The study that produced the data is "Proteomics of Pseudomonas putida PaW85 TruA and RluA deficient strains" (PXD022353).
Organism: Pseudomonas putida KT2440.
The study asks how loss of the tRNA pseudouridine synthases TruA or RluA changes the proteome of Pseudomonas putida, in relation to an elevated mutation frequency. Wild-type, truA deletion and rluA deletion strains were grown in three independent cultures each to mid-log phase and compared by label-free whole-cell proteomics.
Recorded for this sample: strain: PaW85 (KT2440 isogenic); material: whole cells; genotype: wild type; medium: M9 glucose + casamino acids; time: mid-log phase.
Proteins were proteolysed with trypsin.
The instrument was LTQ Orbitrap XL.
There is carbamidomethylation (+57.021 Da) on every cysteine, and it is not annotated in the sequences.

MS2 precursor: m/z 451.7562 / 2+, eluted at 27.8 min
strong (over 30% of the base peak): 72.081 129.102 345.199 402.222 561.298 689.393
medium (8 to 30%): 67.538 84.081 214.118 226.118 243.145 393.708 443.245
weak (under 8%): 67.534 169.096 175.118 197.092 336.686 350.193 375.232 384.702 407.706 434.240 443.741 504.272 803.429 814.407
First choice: VNKGESIR [0.99]
Modified residues: none | Chemical formula: C37H67N13O13 | Calculated mass: 901.4981 Da | Explained intensity: 79% | Cleavages seen: 6 of 7 | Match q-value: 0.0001 | Source protein: Sulfate adenylyltransferase subunit 2 (cysD, Q88NA9) | Residues: 174-181 | Organism: Pseudomonas putida | Observed mass: 901.498 Da | Order not fixed by the main ion series: S6-I7
Fragment assignments:
72.08,imm V
84.08,imm K-NH3
175.12,y1
197.09,b2-NH3
214.12,b2
243.15,internal NK
336.69,y6-NH3++
345.20,y6++
375.23,y3
393.71,y7-NH3++
402.22,y7++
443.25,parent-NH3++
504.27,y4
561.30,y5
689.39,y6
803.43,y7